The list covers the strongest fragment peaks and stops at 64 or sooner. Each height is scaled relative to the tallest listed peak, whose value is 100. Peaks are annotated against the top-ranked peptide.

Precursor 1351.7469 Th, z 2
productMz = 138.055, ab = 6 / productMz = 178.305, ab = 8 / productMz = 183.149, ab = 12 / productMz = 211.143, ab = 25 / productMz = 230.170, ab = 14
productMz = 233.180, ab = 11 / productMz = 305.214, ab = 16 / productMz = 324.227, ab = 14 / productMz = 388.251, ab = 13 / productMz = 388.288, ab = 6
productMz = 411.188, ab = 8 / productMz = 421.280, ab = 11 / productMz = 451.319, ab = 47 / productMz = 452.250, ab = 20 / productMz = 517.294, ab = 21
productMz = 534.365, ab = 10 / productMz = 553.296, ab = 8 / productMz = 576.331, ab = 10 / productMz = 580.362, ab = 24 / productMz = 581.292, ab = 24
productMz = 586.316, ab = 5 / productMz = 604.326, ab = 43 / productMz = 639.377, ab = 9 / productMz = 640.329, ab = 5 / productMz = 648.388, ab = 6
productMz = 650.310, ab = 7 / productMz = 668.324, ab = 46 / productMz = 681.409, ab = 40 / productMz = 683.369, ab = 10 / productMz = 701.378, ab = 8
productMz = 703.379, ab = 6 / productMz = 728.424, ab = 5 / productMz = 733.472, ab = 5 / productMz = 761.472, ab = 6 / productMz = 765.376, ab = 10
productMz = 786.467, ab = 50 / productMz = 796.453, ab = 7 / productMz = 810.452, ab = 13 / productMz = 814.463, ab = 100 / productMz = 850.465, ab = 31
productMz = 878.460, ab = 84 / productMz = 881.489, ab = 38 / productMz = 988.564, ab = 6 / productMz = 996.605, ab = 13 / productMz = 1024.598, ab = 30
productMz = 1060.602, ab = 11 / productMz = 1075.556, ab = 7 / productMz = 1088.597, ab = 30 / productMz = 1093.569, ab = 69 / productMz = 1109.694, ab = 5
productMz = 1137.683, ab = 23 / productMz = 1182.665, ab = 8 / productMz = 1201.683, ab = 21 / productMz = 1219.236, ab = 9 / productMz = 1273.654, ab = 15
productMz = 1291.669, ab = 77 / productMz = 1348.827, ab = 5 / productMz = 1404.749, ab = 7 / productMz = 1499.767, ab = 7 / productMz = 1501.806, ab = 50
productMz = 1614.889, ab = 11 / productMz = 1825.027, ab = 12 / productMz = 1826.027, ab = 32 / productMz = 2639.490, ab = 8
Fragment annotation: [(451.319, "y1 +K(tmtpro)"), (580.362, "y2 +E"), (681.409, "y3 +T"), (810.452, "y4 +E"), (881.489, "y5 +A"), (1093.569, "y7 +PD"), (1291.669, "y9 +PT"), (1404.749, "y10 +L"), (1501.806, "y11 +P"), (1614.889, "y12 +L"), (1825.027, "y14 +PI"), (452.250, "b1 +(tmtpro)-M(ox)"), (581.292, "b2 +E"), (668.324, "b3 +S"), (765.376, "b4 +P"), (878.460, "b5 +I"), (1088.597, "b7 +PI"), (1201.683, "b8 +L"), (1075.556, "y7-H2O"), (1273.654, "y9-H2O"), (517.294, "b2-CH4SO"), (604.326, "b3-CH4SO"), (650.310, "b3-H2O"), (701.378, "b4-CH4SO"), (814.463, "b5-CH4SO"), (1024.598, "b7-CH4SO"), (1137.683, "b8-CH4SO"), (553.296, "a2"), (640.329, "a3"), (850.465, "a5"), (1060.602, "a7"), (183.149, "int. PI-CO"), (211.143, "int. PI"), (324.227, "int. IPI"), (411.188, "int. PTPD"), (421.280, "int. PIPI"), (534.365, "int. PIPIL"), (305.214, "tag ion")]
Peptide call: (tmtpro)-M(ox)ESPIPILPLPTPDAETEK(tmtpro) (confidence 99%)
Modifications: a TMTpro tag on the N-terminus, oxidation on M1 and a TMTpro tag on K19
Chemical formula: C109[13C]14H202N22[15N]4O38S
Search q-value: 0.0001
Observed mass: 2701.479 Da

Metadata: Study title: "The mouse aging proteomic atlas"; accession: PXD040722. This one is from Mus musculus. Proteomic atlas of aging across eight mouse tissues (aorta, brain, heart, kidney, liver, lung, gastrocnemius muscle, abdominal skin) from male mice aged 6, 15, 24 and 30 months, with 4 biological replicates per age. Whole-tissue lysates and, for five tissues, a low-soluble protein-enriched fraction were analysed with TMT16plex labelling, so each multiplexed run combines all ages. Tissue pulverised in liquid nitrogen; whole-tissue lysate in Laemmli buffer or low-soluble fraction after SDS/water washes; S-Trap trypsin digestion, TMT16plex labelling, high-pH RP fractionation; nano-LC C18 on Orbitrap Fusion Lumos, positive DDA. Experimental condition: strain: C57BL/6J; genotype: wild type; mixed in run: ages 6, 15, 24 and 30 months. Digestion protease: trypsin. Instrument: Orbitrap Fusion Lumos.